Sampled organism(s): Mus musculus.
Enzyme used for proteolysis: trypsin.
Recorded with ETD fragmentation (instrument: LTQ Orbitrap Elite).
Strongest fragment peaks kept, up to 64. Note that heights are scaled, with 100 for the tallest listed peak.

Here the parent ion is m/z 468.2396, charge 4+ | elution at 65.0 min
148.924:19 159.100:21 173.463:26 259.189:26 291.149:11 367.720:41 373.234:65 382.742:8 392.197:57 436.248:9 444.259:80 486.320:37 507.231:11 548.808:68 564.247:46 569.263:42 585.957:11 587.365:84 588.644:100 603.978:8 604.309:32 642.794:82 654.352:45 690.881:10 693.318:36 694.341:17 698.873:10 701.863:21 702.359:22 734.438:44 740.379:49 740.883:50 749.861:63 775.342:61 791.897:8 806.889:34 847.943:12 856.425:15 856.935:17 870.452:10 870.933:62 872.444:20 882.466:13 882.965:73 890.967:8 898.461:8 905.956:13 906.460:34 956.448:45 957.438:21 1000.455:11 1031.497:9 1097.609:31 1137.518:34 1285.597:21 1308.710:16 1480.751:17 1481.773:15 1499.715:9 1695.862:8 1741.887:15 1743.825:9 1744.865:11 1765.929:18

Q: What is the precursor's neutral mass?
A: The expression (m/z − 1.00728) × 4 evaluates to 1868.929 Da.

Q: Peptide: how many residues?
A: Peptide length = 16 residues.

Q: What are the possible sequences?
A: C[Carbamidomethyl]LTDGNPQPHFTINKK
Confidence in the match: 99%
Lower-ranked matches: none

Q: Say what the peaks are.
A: z5 at 587.365 | c11^2+ at 642.794 | z9^2+ at 548.808 | z3 at 373.234 | c13^2+ at 749.861 | c15^2+ at 870.933 | c7 at 775.342 | c3 at 392.197 | z13^2+ 13C at 740.883 | z13^2+ at 740.379 | c5 at 564.247 | z11^2+ at 654.352 | z6 at 734.438 | c10^2+ at 569.263 | z6^2+ at 367.720 | z4 at 486.320 | c12^2+ at 693.318 | c14^2+ at 806.889 | c10 at 1137.518 | z9+H at 1097.609 | z2 at 259.189 | z13+H at 1480.751 | z11+H at 1308.710 | c9 at 1000.455 | c4 at 507.231 | c2 at 291.149 | z7^2+ at 436.248

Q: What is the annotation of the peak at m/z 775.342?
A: Peak m/z 775.342 -> c7: the first 7 residues (CLTDGNP), charge 1+.